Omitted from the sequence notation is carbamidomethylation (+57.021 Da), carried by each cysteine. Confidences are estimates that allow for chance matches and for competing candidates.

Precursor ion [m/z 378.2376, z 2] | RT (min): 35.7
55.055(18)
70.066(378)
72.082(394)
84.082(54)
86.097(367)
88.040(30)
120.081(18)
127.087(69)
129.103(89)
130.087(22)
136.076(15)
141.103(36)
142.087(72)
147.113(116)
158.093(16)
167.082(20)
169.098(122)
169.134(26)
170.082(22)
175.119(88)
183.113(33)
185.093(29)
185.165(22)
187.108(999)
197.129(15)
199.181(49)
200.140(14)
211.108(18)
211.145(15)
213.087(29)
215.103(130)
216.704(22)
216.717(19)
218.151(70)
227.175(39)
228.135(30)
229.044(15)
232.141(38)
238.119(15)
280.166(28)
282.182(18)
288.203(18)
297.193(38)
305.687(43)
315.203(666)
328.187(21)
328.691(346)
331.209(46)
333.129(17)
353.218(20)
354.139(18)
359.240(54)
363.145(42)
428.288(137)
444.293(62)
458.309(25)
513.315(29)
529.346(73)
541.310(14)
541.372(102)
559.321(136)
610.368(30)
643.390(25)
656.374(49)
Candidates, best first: {"DVILPAK": "98%"}
Modifications: none; Molecular formula: C35H62N8O10; Calculated mass: 754.4589 Da; Precursor mass error: +2.3 ppm; Intensity explained: 69%; Cleavages seen: 5 of 6; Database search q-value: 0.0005; Measured neutral mass: 754.461 Da
Peak labels: 147.11 (y1) | 218.15 (y2) | 315.20 (y3) | 428.29 (y4) | 541.37 (y5) | 215.10 (b2) | 328.19 (b3) | 129.10 (y1-H2O) | 130.09 (y1-NH3) | 200.14 (y2-H2O) | 297.19 (y3-H2O) | 88.04 (a1) | 187.11 (a2) | 141.10 (int PA-CO) | 169.10 (int PA) | 199.18 (int IL-CO) | 211.15 (int LP) | 227.18 (int IL) | 282.18 (int LPA) | 70.07 (Imm-P) | 72.08 (Imm-V) | 84.08 (Imm-K-NH3) | 86.10 (Imm-L/I)

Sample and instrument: Sample source (organism): Methanococcus maripaludis. Conditions of this sample: strain: JJ (DSM 2067); genome: CP026606; material: cells; medium: McSe medium. The protein sample was treated with trypsin for digestion. Setup: Q Exactive, HCD.